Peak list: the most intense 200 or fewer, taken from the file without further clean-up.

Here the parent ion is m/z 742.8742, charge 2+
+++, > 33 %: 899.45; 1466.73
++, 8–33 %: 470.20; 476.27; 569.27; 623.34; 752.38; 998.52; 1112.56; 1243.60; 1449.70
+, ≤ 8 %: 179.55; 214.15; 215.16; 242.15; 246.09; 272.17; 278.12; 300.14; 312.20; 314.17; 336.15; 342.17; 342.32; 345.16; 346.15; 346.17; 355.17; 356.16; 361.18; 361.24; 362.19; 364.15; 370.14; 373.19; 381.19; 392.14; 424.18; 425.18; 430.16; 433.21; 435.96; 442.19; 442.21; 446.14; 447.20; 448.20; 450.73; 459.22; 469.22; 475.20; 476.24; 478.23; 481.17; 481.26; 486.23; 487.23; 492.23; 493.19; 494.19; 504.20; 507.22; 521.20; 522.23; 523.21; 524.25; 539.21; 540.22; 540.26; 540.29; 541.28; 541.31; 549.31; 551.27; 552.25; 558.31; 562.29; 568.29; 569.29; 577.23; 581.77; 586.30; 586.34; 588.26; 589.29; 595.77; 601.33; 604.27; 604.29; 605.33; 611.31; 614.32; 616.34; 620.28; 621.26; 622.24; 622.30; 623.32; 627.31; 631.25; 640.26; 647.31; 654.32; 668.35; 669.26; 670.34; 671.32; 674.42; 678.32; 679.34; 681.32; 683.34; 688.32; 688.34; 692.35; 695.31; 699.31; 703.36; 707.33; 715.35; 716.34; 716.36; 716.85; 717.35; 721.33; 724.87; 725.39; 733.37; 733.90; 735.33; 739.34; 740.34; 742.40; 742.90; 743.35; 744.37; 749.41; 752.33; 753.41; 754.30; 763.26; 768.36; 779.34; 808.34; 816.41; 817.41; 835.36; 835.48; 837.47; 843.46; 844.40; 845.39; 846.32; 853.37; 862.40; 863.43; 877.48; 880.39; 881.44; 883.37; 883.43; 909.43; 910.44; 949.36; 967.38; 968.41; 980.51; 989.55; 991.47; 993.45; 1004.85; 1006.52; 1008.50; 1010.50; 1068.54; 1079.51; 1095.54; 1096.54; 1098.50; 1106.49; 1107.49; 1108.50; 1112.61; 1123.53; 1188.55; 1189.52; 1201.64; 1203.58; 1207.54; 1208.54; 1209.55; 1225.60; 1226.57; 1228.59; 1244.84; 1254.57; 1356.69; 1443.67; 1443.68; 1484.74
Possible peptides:
1) QIMNVFEFDTIK	very high
PTMs: none | Chemical formula: C68H105N15O20S | Monoisotopic mass: 1483.7381 Da | Mass error: -2.9 ppm | Backbone bonds with an ion: 9 of 11 | Precursor neutral mass: 1483.734 Da | Stretches of unproven order: T10-K12
Ions assigned: 214.15 -> a2+; 242.15 -> b2+; 246.09 -> int MN; 345.16 -> int MNV; 356.16 -> b3-NH3+; 361.24 -> y3+; 364.15 -> int FDT; 373.19 -> b3+; 392.14 -> int EFD; 424.18 -> int FEF; 469.22 -> b4-H2O+; 470.20 -> b4-NH3+; 476.27 -> y4+; 487.23 -> b4+; 492.23 -> int MNVF; 493.19 -> int EFDT; 494.19 -> int EFDT isotope; 539.21 -> int FEFD; 558.31 -> a5+; 568.29 -> b5-H2O+; 569.27 -> b5-NH3+; 569.29 -> b5-H2O+ isotope; 586.30 -> b5+; 605.33 -> y5-H2O+; 622.30 -> y10++; 623.34 -> y5+; 716.34 -> b6-NH3+; 717.35 -> b6-NH3+ isotope; 733.37 -> b6+; 752.38 -> y6+; 844.40 -> b7-H2O+; 845.39 -> b7-NH3+; 862.40 -> b7+; 881.44 -> y7-H2O+; 899.45 -> y7+; 980.51 -> y8-H2O+; 991.47 -> b8-H2O+; 998.52 -> y8+; 1095.54 -> y9-NH3+; 1096.54 -> y9-NH3+ isotope; 1106.49 -> b9-H2O+; 1112.56 -> y9+; 1207.54 -> b10-H2O+; 1208.54 -> b10-H2O+ isotope; 1209.55 -> b10-H2O+ 2nd isotope; 1225.60 -> y10-H2O+; 1226.57 -> y10-NH3+; 1243.60 -> y10+; 1356.69 -> y11+; 1484.74 -> precursor+

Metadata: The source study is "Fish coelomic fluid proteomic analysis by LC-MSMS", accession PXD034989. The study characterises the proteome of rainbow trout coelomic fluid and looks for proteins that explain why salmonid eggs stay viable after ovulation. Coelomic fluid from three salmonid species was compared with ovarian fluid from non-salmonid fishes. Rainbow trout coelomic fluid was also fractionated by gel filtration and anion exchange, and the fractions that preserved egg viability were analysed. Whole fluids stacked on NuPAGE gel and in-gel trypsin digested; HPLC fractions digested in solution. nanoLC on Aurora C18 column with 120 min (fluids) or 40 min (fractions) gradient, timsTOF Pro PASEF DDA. Protein cleavage by trypsin. The peptides were measured on timsTOF Pro.